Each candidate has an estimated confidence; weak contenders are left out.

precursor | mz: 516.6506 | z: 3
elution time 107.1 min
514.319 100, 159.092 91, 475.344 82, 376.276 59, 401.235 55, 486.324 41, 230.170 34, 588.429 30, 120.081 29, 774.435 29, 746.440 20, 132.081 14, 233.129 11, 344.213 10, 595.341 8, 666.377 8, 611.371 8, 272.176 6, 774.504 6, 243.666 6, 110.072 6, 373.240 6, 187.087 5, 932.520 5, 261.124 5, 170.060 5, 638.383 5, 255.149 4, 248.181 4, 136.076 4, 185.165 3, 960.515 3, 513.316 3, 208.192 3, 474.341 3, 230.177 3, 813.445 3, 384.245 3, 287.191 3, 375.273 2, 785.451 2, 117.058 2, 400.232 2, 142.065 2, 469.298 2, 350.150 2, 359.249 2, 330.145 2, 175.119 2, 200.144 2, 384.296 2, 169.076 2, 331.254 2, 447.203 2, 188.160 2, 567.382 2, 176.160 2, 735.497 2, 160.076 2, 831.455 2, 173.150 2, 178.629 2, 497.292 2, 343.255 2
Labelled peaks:
F immonium	120.08
intact tag	230.17
b1	287.19
y1-NH3	359.25
y1	376.28
b2	384.25
y2	475.34
y3	588.43
b4	595.34
a5	638.38
b5	666.38
y4	735.50
a6	785.45
b6	813.45
a7	932.52
b7	960.52
Rank 1: [TMT6plex]-GPPNAFFLVK[TMT6plex], 0.99
PTMs: a TMT 6/10/11-plex tag on the N-terminus and a TMT 6/10/11-plex tag on K10; Formula: C70[13C]8H120N14[15N]2O16; Calculated mass: 1546.9277 Da; Matched intensity: 36%
Another precursor seems to contribute: [TMT6plex]-NGIPYWIVK[TMT6plex]/3 at m/z 516.65, with b2 401.24, b3 514.32, b4 611.37, b5 774.44, y4 774.50

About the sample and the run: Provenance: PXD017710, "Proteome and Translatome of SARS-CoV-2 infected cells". organism=Homo sapiens. The sample: run type: fraction series; material: cells; fraction: 8. Enzymatic digestion was performed using trypsin. MS2 spectra: HCD, acquired on Q Exactive HF.